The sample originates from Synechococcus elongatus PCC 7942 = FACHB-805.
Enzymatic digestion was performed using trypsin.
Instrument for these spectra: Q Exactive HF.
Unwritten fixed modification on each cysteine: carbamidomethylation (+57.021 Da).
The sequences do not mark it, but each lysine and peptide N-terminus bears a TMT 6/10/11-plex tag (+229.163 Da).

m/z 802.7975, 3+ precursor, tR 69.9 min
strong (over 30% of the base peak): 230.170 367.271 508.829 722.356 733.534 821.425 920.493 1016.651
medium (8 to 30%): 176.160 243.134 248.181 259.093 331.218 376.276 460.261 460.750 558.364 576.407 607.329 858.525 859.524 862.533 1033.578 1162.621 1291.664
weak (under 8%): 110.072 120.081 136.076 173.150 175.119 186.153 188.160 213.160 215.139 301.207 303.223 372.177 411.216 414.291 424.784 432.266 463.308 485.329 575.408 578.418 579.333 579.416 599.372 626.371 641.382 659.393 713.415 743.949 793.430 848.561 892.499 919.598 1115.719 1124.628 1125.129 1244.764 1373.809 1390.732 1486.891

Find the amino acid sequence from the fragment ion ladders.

Precursor at m/z 802.7975 and 3+, hence neutral mass 2405.371 Da.

The y series is read from the C-terminus and starts from water plus a proton (19.018):
y1 376.276: +357.258 = K(+229.16)
y2 733.534: +357.258 = K(+229.16)
y3 848.561: +115.027 = D
y4 919.598: +71.037 = A
y5 1016.651: +97.053 = P
y6 1115.719: +99.068 = V
y7 1244.764: +129.045 = E
y8 1373.809: +129.045 = E
y9 1486.891: +113.082 = L/I
Last y -> MH+ (whole peptide): 919.49 = residues not identified by this step

b series, read from the N-terminus, beginning at a proton (1.007):
b1 331.218: +330.211 = T with the terminal +229.16
b2 460.261: +129.043 = E
b3 607.329: +147.068 = F
b4 722.356: +115.027 = D
b5 821.425: +99.069 = V
b6 920.493: +99.068 = V
b7 1033.578: +113.085 = L/I
b8 1162.621: +129.043 = E
b9 1291.664: +129.043 = E
b10 1390.732: +99.068 = V

The sequence assigned to this spectrum is TEFDVVLEEVPADKK, and its computed mass is 2405.366 Da. The mass differences alone cannot distinguish L from I.

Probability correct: 99%
Fragment matches:
120.081  immonium F
213.160  VL internal
215.139  LE-CO internal
230.170  cleaved tag
243.134  LE internal
259.093  EE internal
303.223  a1+
331.218  b1+
367.271  y2++
372.177  LEE internal
376.276  y1+
424.784  y3++
432.266  a2+
460.261  b2+
508.829  y5++
558.364  y6++
579.333  a3+
607.329  b3+
641.382  PADK internal
722.356  b4+
733.534  y2+
743.949  y9++
793.430  a5+
821.425  b5+
848.561  y3+
892.499  a6+
919.598  y4+
920.493  b6+
1016.651  y5+
1033.578  b7+
1115.719  y6+
1162.621  b8+
1244.764  y7+
1291.664  b9+
1373.809  y8+
1390.732  b10+
1486.891  y9+